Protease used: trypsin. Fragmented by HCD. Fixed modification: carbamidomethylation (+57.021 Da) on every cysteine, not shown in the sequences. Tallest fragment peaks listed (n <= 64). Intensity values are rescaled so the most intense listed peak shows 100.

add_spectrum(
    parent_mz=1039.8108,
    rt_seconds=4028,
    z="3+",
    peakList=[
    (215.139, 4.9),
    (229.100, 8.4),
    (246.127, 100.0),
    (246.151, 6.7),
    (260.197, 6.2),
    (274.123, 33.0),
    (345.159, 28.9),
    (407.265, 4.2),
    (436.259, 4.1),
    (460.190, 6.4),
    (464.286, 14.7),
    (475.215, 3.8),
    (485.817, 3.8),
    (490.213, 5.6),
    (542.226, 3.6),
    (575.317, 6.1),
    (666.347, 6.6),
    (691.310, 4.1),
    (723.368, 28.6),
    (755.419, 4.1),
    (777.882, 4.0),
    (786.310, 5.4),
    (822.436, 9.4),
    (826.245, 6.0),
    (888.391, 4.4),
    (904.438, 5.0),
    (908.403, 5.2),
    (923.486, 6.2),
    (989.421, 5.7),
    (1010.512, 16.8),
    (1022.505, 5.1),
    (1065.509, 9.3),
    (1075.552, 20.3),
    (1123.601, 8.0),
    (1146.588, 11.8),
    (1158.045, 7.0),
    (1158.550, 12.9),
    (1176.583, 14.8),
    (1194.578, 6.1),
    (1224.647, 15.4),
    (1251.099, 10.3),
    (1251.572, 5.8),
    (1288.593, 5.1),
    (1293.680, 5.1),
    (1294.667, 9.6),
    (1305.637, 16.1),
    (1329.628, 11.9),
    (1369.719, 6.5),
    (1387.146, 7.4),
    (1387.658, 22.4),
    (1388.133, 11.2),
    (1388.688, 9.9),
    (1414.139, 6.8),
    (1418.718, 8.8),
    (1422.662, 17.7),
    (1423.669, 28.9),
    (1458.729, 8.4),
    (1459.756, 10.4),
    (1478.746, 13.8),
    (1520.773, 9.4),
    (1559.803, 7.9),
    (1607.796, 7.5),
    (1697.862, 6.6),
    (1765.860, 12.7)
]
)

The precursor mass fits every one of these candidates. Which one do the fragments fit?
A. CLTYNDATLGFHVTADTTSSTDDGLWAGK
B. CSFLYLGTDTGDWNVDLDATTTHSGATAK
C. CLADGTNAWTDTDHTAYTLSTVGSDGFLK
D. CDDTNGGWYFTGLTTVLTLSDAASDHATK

CLADGTNAWTDTDHTAYTLSTVGSDGFLK, choice C. Count the b and y ions that match: 2 for A, 1 for B, 19 for C and 0 for D.

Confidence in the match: 99%
Peak labels: a2 at 246.127 | b2 at 274.123 | b3 at 345.159 | y7 at 723.368 | y26++ M+1 at 1387.658 | y27++ at 1422.662 | y10 at 1010.512 | y12 at 1224.647 | y4 at 464.286 | y21++ M+1 at 1158.550 | y25++ at 1329.628 | y8 at 822.436 | y11 at 1123.601 | y15 at 1559.803 | y26++ at 1387.146 | y21++ at 1158.045 | y27-NH3++ at 1414.139 | y6 at 666.347 | b4 at 460.190 | y2 at 260.197 | y9 at 923.486 | b9 at 989.421 | b8-NH3 at 786.310 | internal-TL at 215.139 | y3 at 407.265